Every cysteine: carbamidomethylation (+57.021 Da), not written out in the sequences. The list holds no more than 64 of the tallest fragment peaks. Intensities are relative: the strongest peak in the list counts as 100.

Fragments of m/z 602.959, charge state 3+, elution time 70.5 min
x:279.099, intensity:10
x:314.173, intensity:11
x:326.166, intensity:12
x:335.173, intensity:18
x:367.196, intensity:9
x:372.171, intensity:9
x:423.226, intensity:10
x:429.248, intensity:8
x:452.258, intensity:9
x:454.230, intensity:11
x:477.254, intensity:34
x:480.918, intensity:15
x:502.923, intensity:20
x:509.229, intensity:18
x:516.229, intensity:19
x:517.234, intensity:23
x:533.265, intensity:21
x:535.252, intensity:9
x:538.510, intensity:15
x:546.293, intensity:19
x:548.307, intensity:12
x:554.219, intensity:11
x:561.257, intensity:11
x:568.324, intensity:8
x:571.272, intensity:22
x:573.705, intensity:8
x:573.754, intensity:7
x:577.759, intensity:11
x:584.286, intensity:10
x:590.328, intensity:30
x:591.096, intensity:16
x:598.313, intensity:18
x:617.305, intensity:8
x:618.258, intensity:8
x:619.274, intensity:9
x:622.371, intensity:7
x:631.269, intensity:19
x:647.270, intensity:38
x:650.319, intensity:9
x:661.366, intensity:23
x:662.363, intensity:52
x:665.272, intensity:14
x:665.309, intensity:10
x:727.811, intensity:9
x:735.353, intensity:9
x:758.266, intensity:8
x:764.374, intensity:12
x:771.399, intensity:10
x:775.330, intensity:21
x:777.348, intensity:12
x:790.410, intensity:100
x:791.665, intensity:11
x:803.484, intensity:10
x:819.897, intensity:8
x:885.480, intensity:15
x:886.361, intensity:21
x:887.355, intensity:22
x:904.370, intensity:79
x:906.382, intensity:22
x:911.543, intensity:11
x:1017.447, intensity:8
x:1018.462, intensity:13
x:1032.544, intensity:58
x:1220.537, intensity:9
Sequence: KEEEMQEIEALAAGMK
Chance of being right: 0.99
Calculated monoisotopic mass: 1805.8539 Da
Backbone bonds with an ion: 9 of 15
Protein: acyl-CoA oxidase (SAMN05444388_104191, A0A1M5MJ46)
Residues: 490-505
Protein's organism: Flavobacterium johnsoniae
Precursor neutral mass: 1805.855 Da
Order taken from the database: K1-E4, G14-K16
Peak annotations: 314.173 = internal IEA, 335.173 = y3, 452.258 = y9^2, 477.254 = y5, 509.229 = b8^2, 516.229 = b4, 573.754 = b9^2, 590.328 = y6, 619.274 = a5, 647.270 = b5, 661.366 = y7, 775.330 = b6, 790.410 = y8, 885.480 = y9-H2O, 886.361 = b7-H2O, 887.355 = b7-NH3, 904.370 = b7, 1017.447 = b8, 1032.544 = y10

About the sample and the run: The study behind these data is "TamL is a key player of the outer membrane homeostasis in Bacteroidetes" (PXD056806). Organism of origin: Flavobacterium johnsoniae. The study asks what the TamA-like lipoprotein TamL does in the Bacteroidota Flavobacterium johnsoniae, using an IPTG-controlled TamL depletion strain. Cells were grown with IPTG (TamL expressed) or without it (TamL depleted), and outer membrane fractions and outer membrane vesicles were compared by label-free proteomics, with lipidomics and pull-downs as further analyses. Conditions of this sample: medium: CYE medium. The protein sample was treated with trypsin for digestion. MS/MS acquired on timsTOF Pro.